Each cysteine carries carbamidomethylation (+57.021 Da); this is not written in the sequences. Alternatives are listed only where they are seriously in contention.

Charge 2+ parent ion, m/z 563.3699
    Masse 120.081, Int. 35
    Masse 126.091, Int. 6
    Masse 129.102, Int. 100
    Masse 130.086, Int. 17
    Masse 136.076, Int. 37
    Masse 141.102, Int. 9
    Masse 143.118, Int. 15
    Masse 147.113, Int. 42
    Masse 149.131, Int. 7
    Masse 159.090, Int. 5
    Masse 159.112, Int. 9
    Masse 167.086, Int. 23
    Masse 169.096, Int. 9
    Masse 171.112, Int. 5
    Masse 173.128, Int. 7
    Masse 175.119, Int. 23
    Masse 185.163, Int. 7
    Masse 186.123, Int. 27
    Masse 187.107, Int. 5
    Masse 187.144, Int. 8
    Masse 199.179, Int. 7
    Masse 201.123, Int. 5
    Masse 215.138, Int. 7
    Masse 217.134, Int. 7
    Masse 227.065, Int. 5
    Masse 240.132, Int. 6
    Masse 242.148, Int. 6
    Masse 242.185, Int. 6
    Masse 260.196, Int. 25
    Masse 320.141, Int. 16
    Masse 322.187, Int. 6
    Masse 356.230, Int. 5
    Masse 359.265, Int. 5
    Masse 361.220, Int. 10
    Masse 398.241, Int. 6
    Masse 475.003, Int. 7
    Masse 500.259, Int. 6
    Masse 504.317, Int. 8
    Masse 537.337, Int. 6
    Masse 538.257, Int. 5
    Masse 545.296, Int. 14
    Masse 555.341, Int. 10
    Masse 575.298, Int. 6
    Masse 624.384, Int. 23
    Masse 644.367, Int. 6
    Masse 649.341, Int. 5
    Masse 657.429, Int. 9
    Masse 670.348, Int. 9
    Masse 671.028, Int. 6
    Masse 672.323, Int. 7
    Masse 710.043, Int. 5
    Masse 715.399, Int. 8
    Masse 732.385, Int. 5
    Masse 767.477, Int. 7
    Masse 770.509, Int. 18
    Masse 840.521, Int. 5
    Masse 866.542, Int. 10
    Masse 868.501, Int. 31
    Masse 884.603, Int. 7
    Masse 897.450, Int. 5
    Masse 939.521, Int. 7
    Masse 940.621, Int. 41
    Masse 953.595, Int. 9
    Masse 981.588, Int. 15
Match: GKGLLNAIVIK, probability 99%
Mass error: -2.6 ppm; Bonds covered: 6 of 10; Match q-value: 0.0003; Precursor neutral mass: 1124.725 Da; Residues the ladder does not order: G1-K2, G3-L4, N6-I8
Annotated peaks:
    Masse 120.081, Int. 35 "unknown"
    Masse 126.091, Int. 6 "unknown"
    Masse 129.102, Int. 100 "y1-H2O"
    Masse 130.086, Int. 17 "y1-NH3"
    Masse 136.076, Int. 37 "unknown"
    Masse 141.102, Int. 9 "unknown"
    Masse 143.118, Int. 15 "unknown"
    Masse 147.113, Int. 42 "y1"
    Masse 149.131, Int. 7 "unknown"
    Masse 159.090, Int. 5 "unknown"
    Masse 159.112, Int. 9 "unknown"
    Masse 167.086, Int. 23 "unknown"
    Masse 169.096, Int. 9 "b2-NH3"
    Masse 171.112, Int. 5 "unknown"
    Masse 173.128, Int. 7 "unknown"
    Masse 175.119, Int. 23 "unknown"
    Masse 185.163, Int. 7 "unknown"
    Masse 186.123, Int. 27 "b2"
    Masse 187.107, Int. 5 "unknown"
    Masse 187.144, Int. 8 "unknown"
    Masse 199.179, Int. 7 "unknown"
    Masse 201.123, Int. 5 "unknown"
    Masse 215.138, Int. 7 "unknown"
    Masse 217.134, Int. 7 "unknown"
    Masse 227.065, Int. 5 "unknown"
    Masse 240.132, Int. 6 "unknown"
    Masse 242.148, Int. 6 "unknown"
    Masse 242.185, Int. 6 "y2-H2O"
    Masse 260.196, Int. 25 "y2"
    Masse 320.141, Int. 16 "unknown"
    Masse 322.187, Int. 6 "unknown"
    Masse 356.230, Int. 5 "b4"
    Masse 359.265, Int. 5 "y3"
    Masse 361.220, Int. 10 "unknown"
    Masse 398.241, Int. 6 "int. GLLN"
    Masse 475.003, Int. 7 "unknown"
    Masse 500.259, Int. 6 "unknown"
    Masse 504.317, Int. 8 "unknown"
    Masse 537.337, Int. 6 "unknown"
    Masse 538.257, Int. 5 "unknown"
    Masse 545.296, Int. 14 "unknown"
    Masse 555.341, Int. 10 "unknown"
    Masse 575.298, Int. 6 "unknown"
    Masse 624.384, Int. 23 "unknown"
    Masse 644.367, Int. 6 "unknown"
    Masse 649.341, Int. 5 "unknown"
    Masse 657.429, Int. 9 "y6"
    Masse 670.348, Int. 9 "unknown"
    Masse 671.028, Int. 6 "unknown"
    Masse 672.323, Int. 7 "unknown"
    Masse 710.043, Int. 5 "unknown"
    Masse 715.399, Int. 8 "unknown"
    Masse 732.385, Int. 5 "unknown"
    Masse 767.477, Int. 7 "b8"
    Masse 770.509, Int. 18 "y7"
    Masse 840.521, Int. 5 "unknown"
    Masse 866.542, Int. 10 "b9"
    Masse 868.501, Int. 31 "unknown"
    Masse 884.603, Int. 7 "unknown"
    Masse 897.450, Int. 5 "unknown"
    Masse 939.521, Int. 7 "unknown"
    Masse 940.621, Int. 41 "y9"
    Masse 953.595, Int. 9 "unknown"
    Masse 981.588, Int. 15 "unknown"

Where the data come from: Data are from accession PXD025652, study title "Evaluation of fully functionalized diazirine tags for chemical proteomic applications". Organism of origin: Homo sapiens. Proteolytic enzyme: trypsin. Peptides were fragmented with HCD and the spectra were recorded on Orbitrap Fusion Lumos.